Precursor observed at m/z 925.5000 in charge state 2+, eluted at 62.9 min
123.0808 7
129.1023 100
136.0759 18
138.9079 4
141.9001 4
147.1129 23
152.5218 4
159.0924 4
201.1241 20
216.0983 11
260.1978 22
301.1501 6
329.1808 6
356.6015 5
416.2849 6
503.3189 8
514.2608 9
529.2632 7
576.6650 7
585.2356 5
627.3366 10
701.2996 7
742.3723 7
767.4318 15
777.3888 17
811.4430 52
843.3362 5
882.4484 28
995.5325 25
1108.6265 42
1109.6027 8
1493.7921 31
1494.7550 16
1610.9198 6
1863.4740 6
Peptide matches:
  DIKGDNVLIN[+0.9840]TYSGVLK | 99%
PTMs: deamidation on N10
Formula: C82H136N20O28
Calculated mass: 1848.9833 Da
Mass error: +1.2 ppm
Matched intensity: 75%
Precursor neutral mass: 1848.985 Da
Order not shown by the fragments: D1-I2, G4-D5, N6-V7, T11-Y12, G14-V15
Peak identities:
ion	m/z
y1-H2O	129.10
imm. Y	136.08
y1	147.11
a2	201.12
y2	260.20
internal KGD	301.15
y4	416.28
y5	503.32
b5	529.26
b7	742.37
y7	767.43
y15++	811.44
y8	882.45
y9	995.53
y10	1108.63
y14	1493.79

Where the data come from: The sample derives from Homo sapiens. Conditions of this sample: tag: HA. Proteins were subjected to digestion with trypsin. Precursor fragmentation: HCD.